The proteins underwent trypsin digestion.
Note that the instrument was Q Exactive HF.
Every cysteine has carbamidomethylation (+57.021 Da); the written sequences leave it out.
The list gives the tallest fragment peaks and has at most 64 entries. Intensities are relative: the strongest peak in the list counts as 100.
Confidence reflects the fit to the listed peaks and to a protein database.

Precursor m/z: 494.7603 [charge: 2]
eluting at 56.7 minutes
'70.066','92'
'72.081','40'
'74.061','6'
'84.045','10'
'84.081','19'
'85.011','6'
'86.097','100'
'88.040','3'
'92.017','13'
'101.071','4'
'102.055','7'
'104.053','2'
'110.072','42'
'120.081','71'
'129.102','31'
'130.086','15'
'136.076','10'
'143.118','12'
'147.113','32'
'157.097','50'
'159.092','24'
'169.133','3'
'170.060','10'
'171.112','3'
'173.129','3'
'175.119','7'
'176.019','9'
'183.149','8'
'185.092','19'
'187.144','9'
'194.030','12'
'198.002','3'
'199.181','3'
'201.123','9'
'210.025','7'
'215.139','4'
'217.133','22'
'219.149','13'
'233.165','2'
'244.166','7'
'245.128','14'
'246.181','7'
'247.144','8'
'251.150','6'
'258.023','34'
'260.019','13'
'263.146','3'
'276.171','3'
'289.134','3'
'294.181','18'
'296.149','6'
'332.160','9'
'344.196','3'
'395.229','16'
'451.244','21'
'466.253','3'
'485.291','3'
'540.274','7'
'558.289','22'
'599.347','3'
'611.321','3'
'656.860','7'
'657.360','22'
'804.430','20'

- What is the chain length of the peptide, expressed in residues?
  8 residues long.

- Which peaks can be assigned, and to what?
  {"y1 +K": 147.113, "y2 +F": 294.181, "y3 +T": 395.229, "y4 +Y": 558.289, "y5 +V": 657.360, "y6 +F": 804.430, "y7^2 +P": 451.244, "b2 +SP": 185.092, "b3 +F": 332.160, "y1-H2O": 129.102, "y1-NH3": 130.086, "y2-H2O": 276.171, "a2": 157.097, "int. PF-CO": 217.133, "int. FV-CO": 219.149, "int. PF": 245.128, "int. FV": 247.144, "int. PFV": 344.196, "Imm-P": 70.066, "Imm-V": 72.081, "Imm-T": 74.061, "Imm-K-NH3": 84.081, "Imm-F": 120.081, "Imm-Y": 136.076}

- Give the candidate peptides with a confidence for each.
  SPFVYTFK
Chance of being right: 0.99
Alternative assignments: nothing close

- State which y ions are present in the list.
  y1, y2, y3, y4, y5, y6 and y7.

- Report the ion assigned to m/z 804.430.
  m/z 804.430 corresponds to y6, i.e. the last 6 residues (FVYTFK), charge 1+.